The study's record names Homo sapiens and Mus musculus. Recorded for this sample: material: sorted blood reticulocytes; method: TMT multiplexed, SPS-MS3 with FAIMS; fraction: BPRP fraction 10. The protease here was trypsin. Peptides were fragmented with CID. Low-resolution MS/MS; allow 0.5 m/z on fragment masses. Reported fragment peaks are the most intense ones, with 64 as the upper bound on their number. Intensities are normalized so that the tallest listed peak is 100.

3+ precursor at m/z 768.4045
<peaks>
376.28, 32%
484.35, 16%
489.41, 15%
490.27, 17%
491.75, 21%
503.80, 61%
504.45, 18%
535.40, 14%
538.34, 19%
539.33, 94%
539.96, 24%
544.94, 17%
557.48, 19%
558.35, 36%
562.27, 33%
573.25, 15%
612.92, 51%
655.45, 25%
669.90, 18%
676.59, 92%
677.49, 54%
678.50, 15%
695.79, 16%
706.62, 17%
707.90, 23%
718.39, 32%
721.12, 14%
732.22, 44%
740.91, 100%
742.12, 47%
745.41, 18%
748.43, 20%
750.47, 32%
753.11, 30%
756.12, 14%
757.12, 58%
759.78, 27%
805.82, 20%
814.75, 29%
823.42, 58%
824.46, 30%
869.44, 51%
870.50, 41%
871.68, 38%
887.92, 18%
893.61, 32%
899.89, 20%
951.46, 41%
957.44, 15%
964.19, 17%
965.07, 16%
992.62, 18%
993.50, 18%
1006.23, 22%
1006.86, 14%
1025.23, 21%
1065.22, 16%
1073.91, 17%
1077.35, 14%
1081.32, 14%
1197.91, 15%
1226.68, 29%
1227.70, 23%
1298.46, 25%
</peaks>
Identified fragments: 376.28 -> y1, 503.80 -> b7(2+), 539.33 -> b8(2+), 558.35 -> b3, 562.27 -> y2, 612.92 -> b9(2+), 655.45 -> b4, 676.59 -> y3 or b10(2+), 740.91 -> b11(2+), 823.42 -> y4, 824.46 -> y4+i, 869.44 -> b6, 951.46 -> y5, 1226.68 -> y7, 1227.70 -> y7+i
Possible sequences:
1. (tmt)-SQLD(-h2o)DVHAFQQFNWK(tmt) | fair, 65%
2. (tmt)-S(-h2o)QLDDVHAFQQFNWK(tmt) | speculative, 20%
3. (tmt)-SQLDD(-h2o)VHAFQQFNWK(tmt) | speculative, 5%
Positional isomers that this scan does not fully resolve.
Protein's organism: Mus musculus